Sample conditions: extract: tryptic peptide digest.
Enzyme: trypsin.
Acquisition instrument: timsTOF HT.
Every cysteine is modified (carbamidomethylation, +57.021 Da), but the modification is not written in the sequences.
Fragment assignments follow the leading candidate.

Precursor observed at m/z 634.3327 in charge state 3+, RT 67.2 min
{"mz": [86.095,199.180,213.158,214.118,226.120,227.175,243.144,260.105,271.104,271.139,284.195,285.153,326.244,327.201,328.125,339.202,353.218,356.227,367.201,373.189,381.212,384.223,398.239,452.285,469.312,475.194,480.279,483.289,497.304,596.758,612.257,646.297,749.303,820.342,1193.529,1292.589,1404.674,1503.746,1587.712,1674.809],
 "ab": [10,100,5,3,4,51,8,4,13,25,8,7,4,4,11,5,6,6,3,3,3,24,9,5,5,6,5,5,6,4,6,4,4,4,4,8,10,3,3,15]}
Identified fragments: 271.104 y2 +HD; 328.125 y3 +G; 475.194 y4 +F; 612.257 y5 +H; 749.303 y6 +H; 820.342 y7 +A; 596.758 y10^2+ +CVL; 646.297 y11^2+ +V; 1404.674 y12 +L; 1503.746 y13 +V; 1674.809 y15 +GN; 227.175 b2 +LL; 284.195 b3 +G; 398.239 b4 +N; 497.304 b5 +V; 381.212 b4-17; 480.279 b5-17; 199.180 a2; 469.312 a5; 213.158 VL internal; 214.118 NV internal; 260.105 VC internal; 271.139 GNV internal; 285.153 LGN internal; 327.201 NVL internal; 373.189 LVC internal; 384.223 LGNV internal; 86.095 L/I immonium
Peptide call: LLGNVLVCVLAHHFGHD (firm, 99%)
PTMs: only the fixed ones | Elemental formula: C86H133N25O22S | Observed mass: 1899.976 Da | Termini: one end was not made by the enzyme